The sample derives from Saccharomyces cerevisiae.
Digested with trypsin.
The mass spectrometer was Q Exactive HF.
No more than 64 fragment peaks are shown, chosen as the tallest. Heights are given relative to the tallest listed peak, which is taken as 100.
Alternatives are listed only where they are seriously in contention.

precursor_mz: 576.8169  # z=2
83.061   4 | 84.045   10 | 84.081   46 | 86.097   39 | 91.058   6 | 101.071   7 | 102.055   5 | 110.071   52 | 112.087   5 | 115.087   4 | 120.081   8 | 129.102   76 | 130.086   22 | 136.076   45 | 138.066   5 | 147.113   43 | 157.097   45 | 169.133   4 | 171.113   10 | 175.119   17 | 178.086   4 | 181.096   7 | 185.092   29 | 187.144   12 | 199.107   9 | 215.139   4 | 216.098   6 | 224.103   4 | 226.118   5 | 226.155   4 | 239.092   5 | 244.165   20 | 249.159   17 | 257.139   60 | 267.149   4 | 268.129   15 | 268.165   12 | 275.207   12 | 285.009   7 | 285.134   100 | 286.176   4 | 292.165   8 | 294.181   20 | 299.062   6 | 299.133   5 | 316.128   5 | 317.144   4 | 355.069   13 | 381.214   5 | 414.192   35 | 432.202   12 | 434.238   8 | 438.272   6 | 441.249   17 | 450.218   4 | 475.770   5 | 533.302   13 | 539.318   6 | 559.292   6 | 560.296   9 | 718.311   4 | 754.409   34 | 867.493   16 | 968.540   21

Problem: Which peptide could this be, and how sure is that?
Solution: SPTLSQTYKK (0.99)

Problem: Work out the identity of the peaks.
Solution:
- y(1), 147.11
- y(2), 275.21
- y(3), 438.27
- y(4), 539.32
- y(6), 754.41
- y(7), 867.49
- y(8), 968.54
- y(9)++, 533.30
- b(2), 185.09
- y(1)-H2O, 129.10
- y(1)-NH3, 130.09
- y(8)-H2O++, 475.77
- b(3)-H2O, 268.13
- b(4)-H2O, 381.21
- a(2), 157.10
- internal SQT-H2O, 299.13
- internal SQT, 317.14
- imm. Q-NH3, 84.05
- imm. K-NH3, 84.08
- imm. L/I, 86.10
- imm. Q, 101.07
- imm. Y, 136.08

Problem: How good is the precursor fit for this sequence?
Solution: Error +0.5 ppm vs. calculated m/z 576.8166.

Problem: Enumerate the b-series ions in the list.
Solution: b2.

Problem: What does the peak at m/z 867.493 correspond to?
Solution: m/z 867.493, ion y(7), the last 7 residues (LSQTYKK), charge 1+.

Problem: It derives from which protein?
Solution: Morphogenesis-related protein MSB1 (MSB1, P21339), residues 514 to 523.